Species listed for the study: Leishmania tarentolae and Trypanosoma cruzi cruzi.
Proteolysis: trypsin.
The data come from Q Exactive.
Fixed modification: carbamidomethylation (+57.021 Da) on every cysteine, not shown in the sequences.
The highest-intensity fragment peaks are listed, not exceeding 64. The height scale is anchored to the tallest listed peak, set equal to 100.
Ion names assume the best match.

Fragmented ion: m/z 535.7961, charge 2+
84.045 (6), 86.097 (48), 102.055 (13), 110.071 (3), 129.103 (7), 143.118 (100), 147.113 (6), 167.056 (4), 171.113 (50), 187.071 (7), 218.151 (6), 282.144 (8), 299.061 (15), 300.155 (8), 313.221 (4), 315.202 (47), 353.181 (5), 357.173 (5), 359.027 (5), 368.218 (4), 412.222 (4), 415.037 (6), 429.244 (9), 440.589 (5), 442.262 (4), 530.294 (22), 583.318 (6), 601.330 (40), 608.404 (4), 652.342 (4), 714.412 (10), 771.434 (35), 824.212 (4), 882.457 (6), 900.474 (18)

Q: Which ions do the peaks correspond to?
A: 84.05: imm E-H2O, 86.10: imm L/I, 102.06: imm E, 129.10: y1-H2O, 143.12: a2, 147.11: y1, 171.11: b2, 187.07: int(EG), 218.15: y2, 282.14: b3-H2O, 300.16: b3, 315.20: y3, 357.17: b4, 412.22: y4-NH3, 429.24: y4, 530.29: y5, 583.32: y6-H2O, 601.33: y6, 714.41: y7, 771.43: y8, 900.47: y9

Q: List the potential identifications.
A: GLEGLATNPAK - near certain, 99%

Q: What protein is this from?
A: Large ribosomal subunit protein uL15/eL18 domain-containing protein (C3747_6g693, A0A2V2XHS9, Trypanosoma cruzi), residues 284 to 294 (shared; other genes: 3).

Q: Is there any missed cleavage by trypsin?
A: No, none.

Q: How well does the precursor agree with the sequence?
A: The calculated m/z equals 535.7957; accordingly, the error equals +0.8 ppm.